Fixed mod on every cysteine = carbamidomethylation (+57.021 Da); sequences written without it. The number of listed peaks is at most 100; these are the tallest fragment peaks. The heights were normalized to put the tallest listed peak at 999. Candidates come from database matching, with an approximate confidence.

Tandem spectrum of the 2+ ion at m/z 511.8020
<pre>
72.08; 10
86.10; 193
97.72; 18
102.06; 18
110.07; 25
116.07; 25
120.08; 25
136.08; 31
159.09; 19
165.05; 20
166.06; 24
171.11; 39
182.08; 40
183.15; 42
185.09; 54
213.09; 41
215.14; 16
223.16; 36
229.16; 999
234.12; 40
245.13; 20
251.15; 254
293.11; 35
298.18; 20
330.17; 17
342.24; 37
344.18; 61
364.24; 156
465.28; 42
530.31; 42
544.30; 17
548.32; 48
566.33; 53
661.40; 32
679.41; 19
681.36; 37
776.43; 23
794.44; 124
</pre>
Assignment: LHLTTIDPI
Est. probability: 99%
Chemical formula: C47H79N11O14
Monoisotopic mass: 1021.5808 Da
Error: +8.5 ppm
Backbone bonds with an ion: 6 of 8
Observed mass: 1021.589 Da
Termini: one end was not made by the enzyme
What each peak is: y(2) 229.16 | y(3) 344.18 | b(2) 251.15 | b(3) 364.24 | b(4) 465.28 | b(5) 566.33 | b(6) 679.41 | b(7) 794.44 | b(5)-H2O 548.32 | b(6)-H2O 661.40 | b(7)-H2O 776.43 | a(2) 223.16 | internal-DP-CO 185.09 | internal-DP 213.09 | internal-LT 215.14 | internal-TID 330.17 | imm L/I 86.10 | imm H 110.07

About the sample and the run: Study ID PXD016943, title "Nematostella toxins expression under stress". The analysed material came from Nematostella vectensis. Experimental condition: material: whole polyps (3 females pooled); strain: North Carolina population; treatment: control (20 °C, normal conditions). Peptides were produced with trypsin as the protease. Note that the data were acquired on Q Exactive with HCD fragmentation.